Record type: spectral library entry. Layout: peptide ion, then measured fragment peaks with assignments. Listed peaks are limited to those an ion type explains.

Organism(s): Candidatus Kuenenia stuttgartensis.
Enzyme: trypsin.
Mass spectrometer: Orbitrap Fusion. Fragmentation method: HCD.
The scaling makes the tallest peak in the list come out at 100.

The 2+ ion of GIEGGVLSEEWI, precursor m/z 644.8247
132.103 / 6 "y1"
143.119 / 16 "a2"
159.093 / 100 "imm(W)"
272.162 / 9 "a3"
300.157 / 19 "b3"
318.183 / 17 "y2"
346.126 / 6 "int(SEE)"
357.179 / 6 "b4"
414.200 / 35 "b5"
459.211 / 4 "int(LSEE)"
485.274 / 27 "a6"
513.269 / 58 "b6"
626.354 / 23 "b7"
695.376 / 9 "b8-H2O"
713.387 / 4 "b8"
824.419 / 9 "b9-H2O"
842.425 / 3 "b9"
971.472 / 5 "b10"
Reliability: 0.99

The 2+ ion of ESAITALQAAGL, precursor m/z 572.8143
132.103 / 48 "y1"
171.114 / 6 "y2-H2O"
189.124 / 100 "y2"
199.072 / 10 "b2-H2O"
200.104 / 18 "int(AAG)"
217.083 / 5 "b2"
242.151 / 22 "y3-H2O"
260.162 / 17 "y3"
268.166 / 8 "int(AIT-H2O)"
270.110 / 19 "b3-H2O"
271.141 / 9 "int(QAA)"
286.177 / 10 "int(AIT)"
288.120 / 22 "b3"
313.188 / 23 "y4-H2O"
331.199 / 11 "y4"
357.215 / 6 "int(AITA)"
373.210 / 11 "a4"
383.194 / 15 "b4-H2O"
384.226 / 12 "int(ALQA)"
401.205 / 8 "b4"
414.237 / 15 "int(TALQ)"
459.258 / 11 "y5"
484.242 / 20 "b5-H2O"
502.253 / 5 "b5"
555.280 / 39 "b6-H2O"
668.364 / 23 "b7-H2O"
686.375 / 17 "b7"
726.418 / 5 "y8-H2O"
796.424 / 7 "b8-H2O"
814.434 / 14 "b8"
867.462 / 12 "b9-H2O"
885.472 / 11 "b9"
Reliability: 0.99

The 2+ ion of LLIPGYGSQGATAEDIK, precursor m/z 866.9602
129.103 / 5 "y1-H2O"
130.087 / 3 "y1-NH3"
136.076 / 5 "imm(Y)"
147.114 / 9 "y1"
155.082 / 6 "int(PG)"
199.182 / 19 "a2"
227.177 / 47 "b2"
260.198 / 17 "y2"
318.146 / 5 "int(PGY)"
340.261 / 3 "b3"
375.168 / 3 "int(PGYG)"
504.269 / 3 "y4"
575.307 / 4 "y5"
676.354 / 6 "y6"
688.332 / 7 "y14-H2O²⁺"
697.337 / 100 "y14²⁺"
747.393 / 3 "y7"
753.879 / 10 "y15²⁺"
804.413 / 12 "y8"
915.445 / 5 "y9-NH3"
932.471 / 4 "y9"
1019.505 / 7 "y10"
1076.526 / 19 "y11"
1239.590 / 6 "y12"
1296.611 / 10 "y13"
1375.651 / 3 "y14-H2O"
1393.665 / 56 "y14"
Reliability: 0.99